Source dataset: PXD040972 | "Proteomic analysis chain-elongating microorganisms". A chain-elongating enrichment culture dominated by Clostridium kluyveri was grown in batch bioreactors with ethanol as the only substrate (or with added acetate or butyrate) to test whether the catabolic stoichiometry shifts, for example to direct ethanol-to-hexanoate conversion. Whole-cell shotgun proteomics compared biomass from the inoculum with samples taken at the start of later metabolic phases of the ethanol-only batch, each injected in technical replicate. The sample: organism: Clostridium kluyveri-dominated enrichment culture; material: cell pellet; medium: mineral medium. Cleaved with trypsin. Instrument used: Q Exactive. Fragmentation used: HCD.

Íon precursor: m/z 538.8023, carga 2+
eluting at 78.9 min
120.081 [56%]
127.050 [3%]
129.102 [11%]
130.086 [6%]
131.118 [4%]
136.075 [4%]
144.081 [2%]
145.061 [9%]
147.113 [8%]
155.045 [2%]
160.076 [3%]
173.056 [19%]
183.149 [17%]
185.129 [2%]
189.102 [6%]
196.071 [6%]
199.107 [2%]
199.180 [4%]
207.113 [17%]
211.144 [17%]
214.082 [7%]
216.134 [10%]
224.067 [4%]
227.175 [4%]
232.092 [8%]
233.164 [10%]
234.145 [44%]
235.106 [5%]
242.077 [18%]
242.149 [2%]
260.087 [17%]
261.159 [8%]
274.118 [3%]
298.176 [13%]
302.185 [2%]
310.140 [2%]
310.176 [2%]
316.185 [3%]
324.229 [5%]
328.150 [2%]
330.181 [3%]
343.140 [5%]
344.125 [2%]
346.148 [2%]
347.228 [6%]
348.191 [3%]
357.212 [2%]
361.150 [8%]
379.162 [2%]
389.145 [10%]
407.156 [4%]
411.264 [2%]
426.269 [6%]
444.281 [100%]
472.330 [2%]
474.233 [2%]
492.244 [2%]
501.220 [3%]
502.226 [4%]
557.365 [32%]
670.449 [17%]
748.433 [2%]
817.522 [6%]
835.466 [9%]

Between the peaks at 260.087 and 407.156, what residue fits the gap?
The separation is 147.069, consistent with phenylalanine (F) at residue mass 147.068.

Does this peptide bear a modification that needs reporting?
The answer is no.

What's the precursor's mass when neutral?
1075.590 Da, where the mass equals 2 times (m/z − 1.00728).

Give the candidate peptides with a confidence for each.
#1 DGSFIIPISK, 0.99

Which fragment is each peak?
444.281,y4
120.081,imm F
234.145,y2
557.365,y5
173.056,b2
242.077,b3-H2O
183.149,IP-CO internal
207.113,SF-CO internal
211.144,IP internal
670.449,y6
260.087,b3
298.176,PIS internal
129.102,y1-H2O
233.164,FI-CO internal
389.145,b4-H2O
216.134,y2-H2O
145.061,a2
232.092,a3
147.113,y1
261.159,FI internal
347.228,y3
817.522,y7
426.269,y4-H2O
130.086,y1-NH3
235.106,SF internal
324.229,IIP internal
407.156,b4
199.180,II-CO internal
502.226,b5-H2O
227.175,II internal
348.191,SFI internal
330.181,SFI-H2O internal
379.162,a4
155.045,b2-H2O

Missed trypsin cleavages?
None.

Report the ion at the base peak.
The ion at m/z 444.281 is y4, corresponding to the last 4 residues (PISK), charge 1+.